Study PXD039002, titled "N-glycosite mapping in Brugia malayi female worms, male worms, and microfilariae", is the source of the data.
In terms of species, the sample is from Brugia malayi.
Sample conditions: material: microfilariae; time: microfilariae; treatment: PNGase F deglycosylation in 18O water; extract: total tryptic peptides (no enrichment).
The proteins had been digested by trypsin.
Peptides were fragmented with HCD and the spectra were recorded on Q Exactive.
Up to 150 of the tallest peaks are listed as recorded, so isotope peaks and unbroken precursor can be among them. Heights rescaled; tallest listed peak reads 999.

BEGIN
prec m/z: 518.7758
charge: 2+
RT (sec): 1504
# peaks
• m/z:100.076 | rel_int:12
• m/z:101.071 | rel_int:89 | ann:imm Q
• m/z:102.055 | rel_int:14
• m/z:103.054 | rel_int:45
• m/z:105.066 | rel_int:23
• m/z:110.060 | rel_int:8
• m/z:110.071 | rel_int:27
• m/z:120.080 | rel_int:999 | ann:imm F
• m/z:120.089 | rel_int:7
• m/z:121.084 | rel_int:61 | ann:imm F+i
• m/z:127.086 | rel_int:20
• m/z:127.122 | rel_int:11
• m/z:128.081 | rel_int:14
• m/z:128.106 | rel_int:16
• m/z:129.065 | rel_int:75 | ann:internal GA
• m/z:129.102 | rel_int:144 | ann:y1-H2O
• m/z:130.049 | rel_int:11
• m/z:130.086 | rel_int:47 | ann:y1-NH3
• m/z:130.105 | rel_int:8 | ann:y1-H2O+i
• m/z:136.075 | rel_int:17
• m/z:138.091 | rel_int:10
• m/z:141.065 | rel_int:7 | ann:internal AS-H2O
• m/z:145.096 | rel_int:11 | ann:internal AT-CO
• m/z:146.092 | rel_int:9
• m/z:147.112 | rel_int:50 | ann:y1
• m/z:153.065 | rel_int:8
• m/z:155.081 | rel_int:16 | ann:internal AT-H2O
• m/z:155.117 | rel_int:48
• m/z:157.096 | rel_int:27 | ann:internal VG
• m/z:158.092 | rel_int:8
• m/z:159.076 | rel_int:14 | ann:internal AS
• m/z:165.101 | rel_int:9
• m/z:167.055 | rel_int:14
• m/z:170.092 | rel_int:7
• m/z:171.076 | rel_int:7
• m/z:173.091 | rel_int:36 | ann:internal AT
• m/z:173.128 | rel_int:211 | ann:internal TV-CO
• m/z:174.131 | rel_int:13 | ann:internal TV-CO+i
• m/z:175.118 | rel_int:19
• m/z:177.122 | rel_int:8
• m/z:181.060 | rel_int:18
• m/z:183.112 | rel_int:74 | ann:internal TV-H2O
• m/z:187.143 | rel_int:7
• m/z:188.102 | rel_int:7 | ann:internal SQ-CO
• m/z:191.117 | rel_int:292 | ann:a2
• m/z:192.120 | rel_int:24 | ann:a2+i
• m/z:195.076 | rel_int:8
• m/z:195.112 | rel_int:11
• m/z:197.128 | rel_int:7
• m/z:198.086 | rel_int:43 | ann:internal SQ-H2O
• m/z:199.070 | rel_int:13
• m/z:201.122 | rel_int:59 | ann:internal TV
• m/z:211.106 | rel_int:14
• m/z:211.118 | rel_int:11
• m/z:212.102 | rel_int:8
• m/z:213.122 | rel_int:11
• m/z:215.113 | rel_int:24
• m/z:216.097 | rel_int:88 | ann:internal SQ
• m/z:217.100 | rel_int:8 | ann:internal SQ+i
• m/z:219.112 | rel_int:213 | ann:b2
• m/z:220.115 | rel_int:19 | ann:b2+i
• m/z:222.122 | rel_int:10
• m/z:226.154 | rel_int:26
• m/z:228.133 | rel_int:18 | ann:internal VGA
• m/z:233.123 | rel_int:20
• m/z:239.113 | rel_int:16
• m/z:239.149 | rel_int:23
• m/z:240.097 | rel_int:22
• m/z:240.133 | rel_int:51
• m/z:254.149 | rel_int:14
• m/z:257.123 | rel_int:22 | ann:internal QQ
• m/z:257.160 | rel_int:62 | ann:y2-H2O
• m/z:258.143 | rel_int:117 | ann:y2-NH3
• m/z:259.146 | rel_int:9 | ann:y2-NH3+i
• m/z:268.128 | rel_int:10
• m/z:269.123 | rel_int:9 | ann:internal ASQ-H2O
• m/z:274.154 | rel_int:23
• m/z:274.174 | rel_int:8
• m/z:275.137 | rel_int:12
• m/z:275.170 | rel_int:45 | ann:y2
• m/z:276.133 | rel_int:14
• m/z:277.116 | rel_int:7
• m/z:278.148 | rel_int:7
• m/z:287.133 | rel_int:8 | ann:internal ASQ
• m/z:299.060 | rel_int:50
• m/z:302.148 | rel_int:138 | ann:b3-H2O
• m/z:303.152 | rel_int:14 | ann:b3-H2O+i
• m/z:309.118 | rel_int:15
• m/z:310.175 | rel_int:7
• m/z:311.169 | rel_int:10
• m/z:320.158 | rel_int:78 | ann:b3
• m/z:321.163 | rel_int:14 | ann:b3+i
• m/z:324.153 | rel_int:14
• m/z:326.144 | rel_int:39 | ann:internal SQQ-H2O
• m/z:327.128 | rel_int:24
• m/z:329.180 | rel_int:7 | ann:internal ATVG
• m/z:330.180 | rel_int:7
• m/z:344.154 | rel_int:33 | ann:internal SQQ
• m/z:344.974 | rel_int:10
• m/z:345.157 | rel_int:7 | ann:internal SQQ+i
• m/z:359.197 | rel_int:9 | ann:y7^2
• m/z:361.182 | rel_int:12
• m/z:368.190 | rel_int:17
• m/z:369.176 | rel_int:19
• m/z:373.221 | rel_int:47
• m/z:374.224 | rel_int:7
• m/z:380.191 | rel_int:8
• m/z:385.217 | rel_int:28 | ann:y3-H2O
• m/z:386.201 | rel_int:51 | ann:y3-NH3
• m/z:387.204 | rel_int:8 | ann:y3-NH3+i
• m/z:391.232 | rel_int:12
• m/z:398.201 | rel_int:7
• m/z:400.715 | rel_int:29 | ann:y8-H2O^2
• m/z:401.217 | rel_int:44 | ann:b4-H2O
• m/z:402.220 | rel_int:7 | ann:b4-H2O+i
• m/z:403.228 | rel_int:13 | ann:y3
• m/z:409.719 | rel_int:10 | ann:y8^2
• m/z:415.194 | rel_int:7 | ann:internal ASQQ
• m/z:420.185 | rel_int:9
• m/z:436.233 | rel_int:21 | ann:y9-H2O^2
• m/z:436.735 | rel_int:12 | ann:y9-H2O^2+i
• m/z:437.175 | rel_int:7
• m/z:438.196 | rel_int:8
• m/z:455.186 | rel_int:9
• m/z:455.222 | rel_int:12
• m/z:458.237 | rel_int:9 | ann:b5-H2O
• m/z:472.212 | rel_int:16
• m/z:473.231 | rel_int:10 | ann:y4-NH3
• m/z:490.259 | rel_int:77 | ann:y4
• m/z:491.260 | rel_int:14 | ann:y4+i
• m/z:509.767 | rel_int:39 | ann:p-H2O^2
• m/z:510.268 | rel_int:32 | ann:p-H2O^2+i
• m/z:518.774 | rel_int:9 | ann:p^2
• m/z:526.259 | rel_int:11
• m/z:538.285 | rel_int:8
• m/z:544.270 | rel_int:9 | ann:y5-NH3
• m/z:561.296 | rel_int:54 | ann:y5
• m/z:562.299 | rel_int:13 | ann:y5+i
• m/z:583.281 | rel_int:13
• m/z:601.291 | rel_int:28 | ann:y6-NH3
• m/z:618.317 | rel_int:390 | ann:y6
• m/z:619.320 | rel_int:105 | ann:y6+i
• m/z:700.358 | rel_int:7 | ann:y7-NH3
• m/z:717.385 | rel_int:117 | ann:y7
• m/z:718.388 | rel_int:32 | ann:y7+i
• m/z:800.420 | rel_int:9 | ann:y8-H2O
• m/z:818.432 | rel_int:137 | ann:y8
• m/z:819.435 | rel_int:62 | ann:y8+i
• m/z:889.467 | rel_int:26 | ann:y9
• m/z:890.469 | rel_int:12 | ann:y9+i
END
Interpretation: FATVGASQQK
Probability correct: 0.99
Calculated mass: 1035.5349 Da | Share of listed intensity explained: 81% | Bond coverage: 9 of 9 | Observed mass: 1035.537 Da | Specificity: one end was not made by the enzyme | Stretches of unproven order: none